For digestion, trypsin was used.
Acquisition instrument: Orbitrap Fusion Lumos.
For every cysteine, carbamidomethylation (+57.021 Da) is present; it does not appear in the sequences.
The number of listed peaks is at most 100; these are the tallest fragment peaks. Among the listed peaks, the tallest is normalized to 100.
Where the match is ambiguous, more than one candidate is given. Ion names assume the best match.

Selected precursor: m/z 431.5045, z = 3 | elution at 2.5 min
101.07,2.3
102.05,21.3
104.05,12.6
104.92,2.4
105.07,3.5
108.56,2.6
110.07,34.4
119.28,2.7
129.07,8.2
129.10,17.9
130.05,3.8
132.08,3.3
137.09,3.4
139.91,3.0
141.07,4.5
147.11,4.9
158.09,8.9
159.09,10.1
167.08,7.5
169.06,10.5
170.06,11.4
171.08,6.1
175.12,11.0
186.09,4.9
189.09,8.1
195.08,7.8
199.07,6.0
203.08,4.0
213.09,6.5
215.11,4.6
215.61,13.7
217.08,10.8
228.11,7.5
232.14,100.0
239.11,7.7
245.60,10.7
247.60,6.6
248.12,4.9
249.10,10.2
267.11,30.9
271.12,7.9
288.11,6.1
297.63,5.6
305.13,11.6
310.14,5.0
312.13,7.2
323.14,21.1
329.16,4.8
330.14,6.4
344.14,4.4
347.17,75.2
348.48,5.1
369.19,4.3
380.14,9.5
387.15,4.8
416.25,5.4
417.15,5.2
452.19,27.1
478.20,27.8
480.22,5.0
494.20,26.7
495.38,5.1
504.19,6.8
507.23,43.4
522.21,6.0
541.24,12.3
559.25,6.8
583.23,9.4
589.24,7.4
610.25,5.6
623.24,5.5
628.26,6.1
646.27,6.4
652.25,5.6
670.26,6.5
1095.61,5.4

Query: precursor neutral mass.
The calculation (m/z − 1.00728) × 3 returns 1291.492 Da.

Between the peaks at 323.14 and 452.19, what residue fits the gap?
That is a gap of 129.05, so it matches glutamate (E) (residue mass 129.04).

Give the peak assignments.
y1 (175.12) | y2 (232.14) | y3 (347.17) | y4 (494.20) | y4++ (247.60) | y5 (623.24) | y5++ (312.13) | b2 (186.09) | b3 (323.14) | b4 (452.19) | b5 (583.23) | b6 (670.26) | y2-NH3 (215.11) | y3-H2O (329.16) | y3-NH3 (330.14) | y4-CH4SO++ (215.61) | y5-CH4SO (559.25) | b2-NH3 (169.06) | b3-H2O (305.13) | b6-H2O (652.25) | a2 (158.09) | int. SE-CO (189.09) | int. SE-H2O (199.07) | int. SE (217.08) | int. HE-CO (239.11) | int. HE-H2O (249.10) | int. HE (267.11) | immonium Q (101.07) | immonium E (102.05) | immonium M (104.05) | immonium H (110.07)

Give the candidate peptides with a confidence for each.
GQHEMSEM(ox)DGR
Probability correct: 99%

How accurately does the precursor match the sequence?
The calculated m/z is 431.5047, so the error is -0.4 ppm.

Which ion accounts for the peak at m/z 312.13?
It is y5++ at m/z 312.13: the last 5 residues (EMDGR), charge 2+.